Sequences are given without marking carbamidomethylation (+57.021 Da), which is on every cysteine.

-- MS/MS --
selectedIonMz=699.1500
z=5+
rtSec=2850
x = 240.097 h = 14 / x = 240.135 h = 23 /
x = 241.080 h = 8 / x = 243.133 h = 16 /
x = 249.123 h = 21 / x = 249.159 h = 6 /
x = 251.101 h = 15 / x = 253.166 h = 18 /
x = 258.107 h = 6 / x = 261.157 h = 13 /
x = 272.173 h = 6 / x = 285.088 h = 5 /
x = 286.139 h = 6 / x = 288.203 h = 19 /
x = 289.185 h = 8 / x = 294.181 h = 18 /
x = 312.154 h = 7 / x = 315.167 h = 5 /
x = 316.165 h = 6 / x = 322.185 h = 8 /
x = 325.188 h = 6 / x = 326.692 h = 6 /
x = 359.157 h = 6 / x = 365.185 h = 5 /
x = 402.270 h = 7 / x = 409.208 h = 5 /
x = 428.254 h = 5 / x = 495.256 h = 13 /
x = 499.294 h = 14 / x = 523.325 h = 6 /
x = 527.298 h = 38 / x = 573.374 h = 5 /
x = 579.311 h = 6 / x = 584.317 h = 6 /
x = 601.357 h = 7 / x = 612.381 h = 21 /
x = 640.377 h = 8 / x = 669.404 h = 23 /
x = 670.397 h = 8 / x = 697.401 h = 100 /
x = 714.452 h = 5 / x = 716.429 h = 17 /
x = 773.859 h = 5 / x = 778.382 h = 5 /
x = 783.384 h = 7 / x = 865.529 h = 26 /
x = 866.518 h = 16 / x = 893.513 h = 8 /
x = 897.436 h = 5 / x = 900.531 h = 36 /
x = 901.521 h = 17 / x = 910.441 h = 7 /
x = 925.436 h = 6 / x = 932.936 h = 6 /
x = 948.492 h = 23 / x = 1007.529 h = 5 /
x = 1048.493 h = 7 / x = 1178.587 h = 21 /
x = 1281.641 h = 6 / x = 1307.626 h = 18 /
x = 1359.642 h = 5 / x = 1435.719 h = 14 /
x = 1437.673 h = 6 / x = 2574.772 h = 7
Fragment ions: 253.17 is b2-NH3 | 359.16 is internal TQE | 365.19 is y3 | 527.30 is b4 | 612.38 is a5 | 640.38 is b5 | 669.40 is a6 | 697.40 is b6 | 778.38 is y6 | 865.53 is a8 | 893.51 is b8 | 948.49 is y8 | 1178.59 is y10 | 1307.63 is y11 | 1435.72 is y12
Sequence: LREQLGPVTQEFWDNLEKETEGLRQEMSK at M+1 (confidence 75%) / LREQLGPVTQEFWDN[Deamidated]LEKETEGLRQEMSK (confidence 10%) / LREQLGPVTQ[Deamidated]EFWDNLEKETEGLRQEMSK (confidence 5%)
Taxon: Homo sapiens

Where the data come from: organism=Homo sapiens. Conditions of this sample: material: urinary exosomes. Proteolysis was carried out with trypsin. The experiment used HCD for fragmentation.